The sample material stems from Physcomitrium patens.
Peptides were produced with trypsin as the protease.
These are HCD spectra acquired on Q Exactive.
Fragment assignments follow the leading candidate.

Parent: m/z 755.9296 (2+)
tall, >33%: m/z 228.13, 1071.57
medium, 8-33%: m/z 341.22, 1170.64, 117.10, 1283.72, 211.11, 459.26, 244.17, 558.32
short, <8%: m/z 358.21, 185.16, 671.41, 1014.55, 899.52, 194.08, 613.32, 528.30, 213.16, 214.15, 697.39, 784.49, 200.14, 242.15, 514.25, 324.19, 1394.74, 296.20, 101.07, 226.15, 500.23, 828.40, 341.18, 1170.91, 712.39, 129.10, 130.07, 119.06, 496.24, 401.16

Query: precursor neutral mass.
1509.845 Da = 2 × (m/z − 1.00728).

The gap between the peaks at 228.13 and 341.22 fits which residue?
The match is leucine or isoleucine (L/I): gap 113.09, residue mass 113.08.

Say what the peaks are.
- 244.17: y2+ +PK
- 358.21: y3+ +N
- 459.26: y4+ +T
- 558.32: y5+ +V
- 671.41: y6+ +L
- 784.49: y7+ +L
- 899.52: y8+ +D
- 1014.55: y9+ +D
- 1071.57: y10+ +G
- 1170.64: y11+ +V
- 1283.72: y12+ +I
- 228.13: b2+ +VQ
- 341.22: b3+ +I
- 129.10: y1-H2O+
- 226.15: y2-H2O+
- 341.18: y3-NH3+
- 1394.74: y13-NH3+
- 697.39: y13-H2O++
- 211.11: b2-NH3+
- 324.19: b3-NH3+
- 200.14: a2+
- 185.16: int. IV-CO
- 213.16: int. IV
- 214.15: int. QI-CO
- 242.15: int. QI
- 401.16: int. GDDL
- 101.07: immonium Q

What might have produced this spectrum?
VQIVGDDLLVTNPK
Assignment confidence: 99%

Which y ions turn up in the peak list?
y2, y3, y4, y5, y6, y7, y8, y9, y10, y11 and y12.

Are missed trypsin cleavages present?
Missed cleavages: none.

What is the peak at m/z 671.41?
m/z 671.41 is y6+: the last 6 residues (LVTNPK), charge 1+.

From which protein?
phosphopyruvate hydratase (LOC112279595, A9RBK0), residues 323 to 336; the same sequence is also encoded elsewhere (other genes: 1).